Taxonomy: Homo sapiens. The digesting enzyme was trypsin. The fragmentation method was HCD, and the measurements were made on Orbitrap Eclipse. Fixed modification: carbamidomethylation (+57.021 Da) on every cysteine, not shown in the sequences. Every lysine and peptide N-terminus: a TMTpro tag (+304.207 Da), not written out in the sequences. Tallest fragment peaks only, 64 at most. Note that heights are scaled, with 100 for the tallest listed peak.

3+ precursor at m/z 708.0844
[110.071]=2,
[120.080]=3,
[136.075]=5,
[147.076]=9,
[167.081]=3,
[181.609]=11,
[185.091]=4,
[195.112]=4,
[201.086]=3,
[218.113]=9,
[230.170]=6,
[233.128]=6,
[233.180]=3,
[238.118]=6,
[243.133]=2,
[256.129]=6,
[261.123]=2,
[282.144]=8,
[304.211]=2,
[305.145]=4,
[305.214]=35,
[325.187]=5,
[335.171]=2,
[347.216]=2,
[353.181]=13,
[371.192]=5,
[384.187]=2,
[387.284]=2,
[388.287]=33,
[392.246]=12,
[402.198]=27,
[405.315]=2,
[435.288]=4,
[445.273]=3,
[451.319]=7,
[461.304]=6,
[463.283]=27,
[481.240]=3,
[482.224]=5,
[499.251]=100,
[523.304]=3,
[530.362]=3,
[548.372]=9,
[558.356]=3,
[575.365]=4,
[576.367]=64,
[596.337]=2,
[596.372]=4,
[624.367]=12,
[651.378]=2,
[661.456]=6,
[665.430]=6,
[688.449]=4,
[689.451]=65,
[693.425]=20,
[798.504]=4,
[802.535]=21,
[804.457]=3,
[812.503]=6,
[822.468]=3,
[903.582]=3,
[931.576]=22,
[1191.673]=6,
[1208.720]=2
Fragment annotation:
136.075,immonium Y
147.076,y1
167.081,internal PS-H2O
185.091,internal PS
195.112,internal PP
201.086,y2-NH3
218.113,y2
233.128,internal PY-CO
238.118,internal PSA-H2O
243.133,internal LE
256.129,internal PSA
261.123,internal PY
282.144,internal PPS
305.145,y3
305.214,cleaved tag
353.181,internal PPSA
384.187,y4-H2O
392.246,b1
402.198,y4
435.288,a2
445.273,b2-H2O
463.283,b2
481.240,y5-H2O
482.224,y5-NH3
499.251,y5
530.362,internal KP
548.372,a3
558.356,b3-H2O
576.367,b3
596.337,y8++
596.372,internal YK
661.456,a4
689.451,b4
693.425,internal PYK
802.535,b5
812.503,b9++
822.468,internal EPYK
903.582,a6
931.576,b6
Ranking: {"SALLLEPYKPPSAQ": "secure, 99%"}
Formula: C86[13C]14H162N18[15N]4O27; Cleavages seen: 11 of 13; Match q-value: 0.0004; From protein: ATPase GET3 (GET3, O43681); Peptide ends: one end was not made by the enzyme